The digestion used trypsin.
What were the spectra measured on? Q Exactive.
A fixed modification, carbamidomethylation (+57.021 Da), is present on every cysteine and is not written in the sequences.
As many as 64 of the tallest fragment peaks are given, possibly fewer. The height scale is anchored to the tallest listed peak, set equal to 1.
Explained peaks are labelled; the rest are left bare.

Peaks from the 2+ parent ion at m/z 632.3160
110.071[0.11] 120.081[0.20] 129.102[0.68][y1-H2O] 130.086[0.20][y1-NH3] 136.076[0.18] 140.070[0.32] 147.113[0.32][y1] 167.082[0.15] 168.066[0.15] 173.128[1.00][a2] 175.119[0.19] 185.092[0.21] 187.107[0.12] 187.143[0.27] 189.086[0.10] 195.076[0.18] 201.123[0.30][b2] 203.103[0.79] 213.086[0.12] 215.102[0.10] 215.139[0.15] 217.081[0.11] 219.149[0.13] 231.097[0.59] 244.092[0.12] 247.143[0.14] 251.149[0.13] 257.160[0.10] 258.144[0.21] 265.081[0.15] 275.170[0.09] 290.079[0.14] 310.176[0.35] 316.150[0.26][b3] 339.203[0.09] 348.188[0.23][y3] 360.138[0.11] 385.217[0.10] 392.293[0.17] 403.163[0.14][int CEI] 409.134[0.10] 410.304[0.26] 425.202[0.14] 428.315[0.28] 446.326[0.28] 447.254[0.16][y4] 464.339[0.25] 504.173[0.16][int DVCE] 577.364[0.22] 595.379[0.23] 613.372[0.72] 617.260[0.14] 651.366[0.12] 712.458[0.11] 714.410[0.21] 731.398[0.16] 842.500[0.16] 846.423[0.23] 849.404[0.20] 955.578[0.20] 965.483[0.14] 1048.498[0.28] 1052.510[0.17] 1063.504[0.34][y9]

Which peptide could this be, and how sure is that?
TVDVCEIVSNK 0.99